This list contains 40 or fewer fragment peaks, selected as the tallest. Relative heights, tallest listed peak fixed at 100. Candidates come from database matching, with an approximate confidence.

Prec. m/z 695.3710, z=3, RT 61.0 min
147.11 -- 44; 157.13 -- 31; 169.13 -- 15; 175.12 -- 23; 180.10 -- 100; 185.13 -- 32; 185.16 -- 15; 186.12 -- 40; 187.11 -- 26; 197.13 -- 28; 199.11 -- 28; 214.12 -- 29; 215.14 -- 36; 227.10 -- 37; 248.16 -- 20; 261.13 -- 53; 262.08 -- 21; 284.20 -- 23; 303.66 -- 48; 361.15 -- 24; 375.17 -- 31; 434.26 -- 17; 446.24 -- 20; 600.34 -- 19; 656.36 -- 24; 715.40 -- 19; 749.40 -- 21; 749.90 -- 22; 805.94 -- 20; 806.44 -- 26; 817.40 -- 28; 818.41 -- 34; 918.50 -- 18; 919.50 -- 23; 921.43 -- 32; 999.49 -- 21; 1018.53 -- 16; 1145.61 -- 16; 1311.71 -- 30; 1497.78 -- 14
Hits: {"IM[+15.9949]NVIGEPIDERGPIK[+58.0055]TK": "40%"}
Precursor neutral mass: 2083.091 Da
Assigned peaks:
ion	m/z
y1	147.11
b2-CH4SO	197.13
y2	248.16
b2	261.13
internal M[+15.9949]NV	361.15
b3	375.17
y3	434.26
y11(2+)	656.36
y13(2+)	749.40
y13(2+) 13C	749.90
y14(2+)	805.94
b8-CH4SO	806.44
b15-NH3(2+)	817.40
y11	1311.71
y13	1497.78

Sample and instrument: Species in the dataset: Caenorhabditis elegans and Homo sapiens. Protein digestion was performed with trypsin. Instrument and fragmentation method: Q Exactive HF, HCD.